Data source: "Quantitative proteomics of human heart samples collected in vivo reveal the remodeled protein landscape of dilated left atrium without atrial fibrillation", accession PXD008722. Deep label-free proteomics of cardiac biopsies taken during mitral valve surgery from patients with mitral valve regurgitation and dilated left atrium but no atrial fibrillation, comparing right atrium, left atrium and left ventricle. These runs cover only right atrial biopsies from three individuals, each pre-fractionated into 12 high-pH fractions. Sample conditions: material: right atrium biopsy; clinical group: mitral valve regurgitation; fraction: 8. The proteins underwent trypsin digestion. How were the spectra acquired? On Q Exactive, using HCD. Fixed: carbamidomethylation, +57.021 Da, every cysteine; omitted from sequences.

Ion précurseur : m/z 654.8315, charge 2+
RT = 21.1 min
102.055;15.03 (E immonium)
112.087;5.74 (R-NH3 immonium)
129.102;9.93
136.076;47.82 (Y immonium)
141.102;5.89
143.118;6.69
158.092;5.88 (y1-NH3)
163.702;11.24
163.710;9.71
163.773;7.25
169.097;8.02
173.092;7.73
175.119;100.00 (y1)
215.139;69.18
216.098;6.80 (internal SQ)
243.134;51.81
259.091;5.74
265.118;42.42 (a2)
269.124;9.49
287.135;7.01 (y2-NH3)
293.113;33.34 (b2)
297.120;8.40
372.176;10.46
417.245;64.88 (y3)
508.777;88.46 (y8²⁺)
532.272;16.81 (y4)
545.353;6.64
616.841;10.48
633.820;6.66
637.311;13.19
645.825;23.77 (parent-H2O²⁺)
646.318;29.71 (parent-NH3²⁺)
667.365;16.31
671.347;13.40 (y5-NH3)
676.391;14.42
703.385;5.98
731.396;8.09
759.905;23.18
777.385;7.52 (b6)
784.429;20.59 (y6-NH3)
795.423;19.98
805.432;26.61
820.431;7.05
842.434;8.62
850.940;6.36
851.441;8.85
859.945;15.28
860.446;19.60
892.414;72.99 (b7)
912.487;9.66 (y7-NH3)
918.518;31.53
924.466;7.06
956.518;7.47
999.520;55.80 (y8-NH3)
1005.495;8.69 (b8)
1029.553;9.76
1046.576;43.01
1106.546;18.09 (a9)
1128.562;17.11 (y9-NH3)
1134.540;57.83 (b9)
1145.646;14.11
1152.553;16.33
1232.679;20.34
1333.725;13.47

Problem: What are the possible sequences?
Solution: {"YESQLRDLER": "very high"}
Likely co-fragmented peptide: LEEAGGATSVQIEMNKKR (3+, m/z 654.34): 243.134 b2, 372.176 b3, 545.353 y4, 676.391 y5, 805.432 y6, 918.518 y7, 1046.576 y8, 1145.646 y9, 1232.679 y10, 1333.725 y11